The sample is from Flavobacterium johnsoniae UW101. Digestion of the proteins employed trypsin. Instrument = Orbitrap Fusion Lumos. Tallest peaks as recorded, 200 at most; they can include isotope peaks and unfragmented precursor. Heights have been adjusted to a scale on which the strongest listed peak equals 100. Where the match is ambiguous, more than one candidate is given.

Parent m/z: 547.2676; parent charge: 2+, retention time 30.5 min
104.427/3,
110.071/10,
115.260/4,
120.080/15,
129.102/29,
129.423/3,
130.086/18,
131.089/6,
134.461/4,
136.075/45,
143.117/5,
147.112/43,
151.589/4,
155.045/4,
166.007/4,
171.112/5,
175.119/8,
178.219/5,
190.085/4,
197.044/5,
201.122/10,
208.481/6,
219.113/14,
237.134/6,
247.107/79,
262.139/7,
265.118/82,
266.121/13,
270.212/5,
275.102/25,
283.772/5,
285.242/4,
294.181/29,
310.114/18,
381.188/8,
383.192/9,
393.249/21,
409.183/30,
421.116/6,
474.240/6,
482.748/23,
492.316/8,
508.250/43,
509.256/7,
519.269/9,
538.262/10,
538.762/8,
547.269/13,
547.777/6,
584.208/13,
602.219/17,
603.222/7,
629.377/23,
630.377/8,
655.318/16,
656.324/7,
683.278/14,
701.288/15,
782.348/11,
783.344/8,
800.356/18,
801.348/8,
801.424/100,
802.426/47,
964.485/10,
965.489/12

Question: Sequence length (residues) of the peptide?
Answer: Length: 9 residues.

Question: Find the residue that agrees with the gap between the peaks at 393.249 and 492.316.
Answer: That is a gap of 99.067, so it matches valine (V) (residue mass 99.068).

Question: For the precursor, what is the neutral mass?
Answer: 1092.521 Da = 2 × (m/z − 1.00728).

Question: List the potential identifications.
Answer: [+42.0106]-SYGDHVVFK (confidence 90%)

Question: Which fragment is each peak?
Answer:
110.071: imm. H
120.080: imm. F
129.102: y1-18
130.086: y1-17
136.075: imm. Y
147.112: y1
237.134: int HV
265.118: a2
266.121: a2 isotope
275.102: b2-18
294.181: y2
310.114: int GDH
393.249: y3
409.183: int GDHV
482.748: y8^2+
492.316: y4
538.262: precursor-18^2+
538.762: precursor-18^2+ isotope
547.269: precursor^2+
584.208: b5-18
602.219: b5
603.222: b5 isotope
629.377: y5
630.377: y5 isotope
683.278: b6-18
701.288: b6
782.348: b7-18
800.356: b7
801.424: y7
802.426: y7 isotope
964.485: y8
965.489: y8 isotope

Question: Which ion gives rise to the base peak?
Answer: At m/z 801.424 the ion is y7, which denotes the last 7 residues (GDHVVFK), charge 1+.

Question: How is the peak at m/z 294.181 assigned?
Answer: mz=294.181; ion=y2; description=the last 2 residues (FK), charge 1+

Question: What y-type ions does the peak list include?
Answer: y1, y2, y3, y4, y5, y7 and y8.

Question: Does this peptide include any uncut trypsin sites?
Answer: No missed cleavages.